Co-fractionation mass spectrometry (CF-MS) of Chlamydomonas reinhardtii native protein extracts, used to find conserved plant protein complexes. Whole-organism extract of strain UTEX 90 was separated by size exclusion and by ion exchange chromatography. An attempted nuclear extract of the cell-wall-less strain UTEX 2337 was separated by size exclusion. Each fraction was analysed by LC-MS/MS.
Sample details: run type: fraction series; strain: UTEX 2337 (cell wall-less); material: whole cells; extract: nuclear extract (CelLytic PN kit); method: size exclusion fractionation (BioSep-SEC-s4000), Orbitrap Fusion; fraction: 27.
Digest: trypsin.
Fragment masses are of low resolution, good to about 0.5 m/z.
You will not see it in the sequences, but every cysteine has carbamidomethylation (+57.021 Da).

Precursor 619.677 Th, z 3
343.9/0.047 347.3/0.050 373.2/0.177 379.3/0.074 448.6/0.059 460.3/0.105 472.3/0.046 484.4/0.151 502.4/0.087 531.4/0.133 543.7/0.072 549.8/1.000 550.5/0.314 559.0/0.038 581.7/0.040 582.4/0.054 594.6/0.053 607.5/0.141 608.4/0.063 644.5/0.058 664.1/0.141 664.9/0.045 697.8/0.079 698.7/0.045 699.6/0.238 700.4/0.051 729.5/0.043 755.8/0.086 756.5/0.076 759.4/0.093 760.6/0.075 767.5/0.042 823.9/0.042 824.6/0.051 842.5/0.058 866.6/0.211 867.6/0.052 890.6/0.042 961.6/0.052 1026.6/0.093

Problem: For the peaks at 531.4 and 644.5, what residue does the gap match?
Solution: The observed gap, 113.1, agrees with the residue mass of leucine or isoleucine (L/I), 113.1.

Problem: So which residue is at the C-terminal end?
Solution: R = arginine.

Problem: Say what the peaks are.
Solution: 347.3 (y3) | 460.3 (y4) | 484.4 (b10 2+) | 531.4 (y5) | 549.8 (b11 2+ or y16 3+) | 607.5 (b12 2+) | 644.5 (y6) | 664.1 (b13 2+) | 699.6 (b14 2+) | 755.8 (y15 2+ or b15 2+) | 759.4 (y7) | 823.9 (y16 2+) | 890.6 (y8) | 961.6 (y9)

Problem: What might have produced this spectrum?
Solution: {"LPHIVGHAAAMDLALTAR": "99%"}

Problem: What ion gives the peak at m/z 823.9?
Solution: It is y16 2+ at m/z 823.9: the last 16 residues (HIVGHAAAMDLALTAR), charge 2+.

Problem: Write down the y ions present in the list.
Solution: y3, y4, y5, y6, y7, y8, y9 and y16.